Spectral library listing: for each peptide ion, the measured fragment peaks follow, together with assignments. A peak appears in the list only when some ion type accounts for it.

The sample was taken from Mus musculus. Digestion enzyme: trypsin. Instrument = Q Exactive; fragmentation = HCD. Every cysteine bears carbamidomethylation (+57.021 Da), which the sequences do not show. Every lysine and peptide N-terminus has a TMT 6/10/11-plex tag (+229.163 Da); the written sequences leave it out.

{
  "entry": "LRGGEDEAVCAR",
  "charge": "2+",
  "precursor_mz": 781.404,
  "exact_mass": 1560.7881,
  "moz": [112.087, 158.093, 175.119, 204.080, 230.171, 232.076, 343.255, 389.160, 406.189, 429.238, 488.228, 493.759, 520.768, 529.279, 576.294, 658.828, 687.325, 705.336, 772.891, 773.389, 840.440, 857.465, 986.512, 1057.554, 1063.446],
  "rel_int": [8, 17, 68, 9, 98, 14, 15, 27, 10, 29, 8, 16, 9, 12, 41, 13, 8, 87, 81, 100, 17, 86, 11, 12, 10],
  "annotation": ["R-NH3 immonium", "y1-NH3", "y1", "int(CA-CO)", "intact tag", "int(CA)", "b1", "y3-NH3", "y3", "b6^2+", "y4-NH3", "b7^2+", "b8-NH3^2+", "b8^2+", "y5", "b10^2+", "y6-H2O", "y6", "p-NH3^2+", "p-NH3^2+ isotope", "b6-NH3", "b6", "b7", "b8", "y10"]
}
Estimated confidence: 99%

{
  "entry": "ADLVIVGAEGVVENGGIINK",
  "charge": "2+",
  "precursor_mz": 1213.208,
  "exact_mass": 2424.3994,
  "moz": [185.165, 201.124, 213.159, 229.118, 230.170, 258.109, 273.212, 301.208, 376.276, 416.234, 473.292, 490.319, 501.324, 529.319, 600.393, 603.403, 628.387, 713.476, 716.486, 741.471, 773.509, 812.544, 830.530, 840.539, 897.561, 927.544, 944.574, 968.599, 1056.599, 1073.616, 1097.641, 1098.645, 1154.668, 1253.738, 1328.771, 1585.873, 1684.935],
  "rel_int": [1, 2, 2, 2, 50, 1, 8, 12, 23, 100, 4, 20, 7, 60, 14, 13, 70, 5, 2, 33, 4, 2, 6, 13, 8, 1, 5, 3, 1, 3, 2, 2, 3, 2, 2, 3, 1],
  "annotation": ["int(LV-CO)", "int(DL-CO)", "int(LV)", "int(DL)", "intact tag", "int(GAE)", "a1", "b1", "y1", "b2", "y2-NH3", "y2", "a3", "b3", "a4", "y3", "b4", "a5", "y4", "b5", "y5", "a6", "y6", "b6", "b7", "y7-NH3", "y7", "b8", "y8-NH3", "y8", "b9", "b9 isotope", "b10", "b11", "y11", "y14", "y15"]
}
Estimated confidence: 99%

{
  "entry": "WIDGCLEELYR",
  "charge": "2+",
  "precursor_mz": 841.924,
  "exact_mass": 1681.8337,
  "moz": [102.056, 112.087, 136.076, 158.092, 175.119, 230.170, 321.156, 338.182, 372.177, 388.255, 416.250, 451.267, 501.339, 529.334, 580.310, 644.361, 701.380, 833.414, 861.413, 974.496, 1039.488, 1103.540, 1154.514, 1232.580, 1267.601],
  "rel_int": [3, 3, 11, 5, 19, 100, 6, 2, 2, 9, 20, 9, 2, 4, 8, 20, 2, 3, 9, 4, 20, 4, 3, 4, 4],
  "annotation": ["E immonium", "R-NH3 immonium", "Y immonium", "y1-NH3", "y1", "intact tag", "y2-NH3", "y2", "int(LEE)", "a1", "b1", "y3", "a2", "b2", "y4", "b3", "b4", "p-NH3^2+", "b5", "b6", "y8", "b7", "y9", "b8", "y10"]
}
Estimated confidence: 99%

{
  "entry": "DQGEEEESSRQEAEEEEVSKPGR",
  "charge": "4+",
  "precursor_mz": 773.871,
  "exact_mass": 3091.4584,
  "moz": [102.055, 112.087, 155.081, 157.109, 175.119, 230.170, 241.082, 259.092, 312.168, 329.193, 345.197, 387.246, 436.780, 445.298, 473.257, 501.301, 530.278, 565.823, 630.343, 659.319, 683.013, 688.810, 726.026, 726.363, 730.382, 730.885, 769.370, 769.617, 788.361, 817.361, 850.422, 917.403, 922.097, 981.922, 1046.450, 1110.965, 1111.468],
  "rel_int": [31, 12, 6, 6, 44, 100, 21, 12, 20, 53, 54, 12, 61, 16, 13, 34, 15, 30, 25, 33, 20, 13, 12, 18, 18, 23, 30, 17, 36, 17, 17, 65, 21, 27, 30, 11, 19],
  "annotation": ["E immonium", "R-NH3 immonium", "int(PG)", "y1-H2O", "y1", "intact tag", "int(EE-H2O)", "int(EE)", "y3-NH3", "y3", "b1", "y5^2+", "y6^2+", "int(SK)", "b2", "y7^2+", "b3", "y8^2+", "y9^2+", "b4", "y16^3+", "b10^2+", "y17^3+", "y17^3+ isotope", "y11^2+", "y11^2+ isotope", "p-H2O^4+", "p-NH3^4+", "b5", "b12^2+", "y13-NH3^2+", "b6", "b20^3+", "b15^2+", "b7", "b17^2+", "b17^2+ isotope"]
}
Estimated confidence: 99%

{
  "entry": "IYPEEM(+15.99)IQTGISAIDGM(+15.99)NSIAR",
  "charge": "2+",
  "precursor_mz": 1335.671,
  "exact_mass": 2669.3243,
  "moz": [136.076, 157.109, 158.093, 175.119, 199.108, 227.103, 229.129, 230.170, 246.156, 315.259, 343.255, 356.145, 359.238, 478.323, 503.181, 506.318, 560.317, 700.374, 704.417, 732.412, 764.372, 815.397, 833.456, 861.451, 928.482, 944.491, 1008.487, 1057.579, 1086.551, 1256.662],
  "rel_int": [5, 1, 2, 15, 2, 6, 2, 100, 2, 36, 58, 5, 1, 11, 1, 36, 1, 48, 1, 6, 6, 2, 2, 7, 1, 5, 2, 2, 4, 2],
  "annotation": ["Y immonium", "y1-H2O", "y1-NH3", "y1", "int(PE-CO)", "int(PE)", "y2-NH3", "intact tag", "y2", "a1", "b1", "int(PEE)", "y3", "a2", "int(PEEM(+15.99))", "b2", "y5", "y7-CH4SO", "a4", "b4", "y7", "y8-CH4SO", "a5", "b5", "y9-CH4SO", "b6-CH4SO", "b6", "b7-CH4SO", "y11-CH4SO", "y13-CH4SO"]
}
Estimated confidence: 99%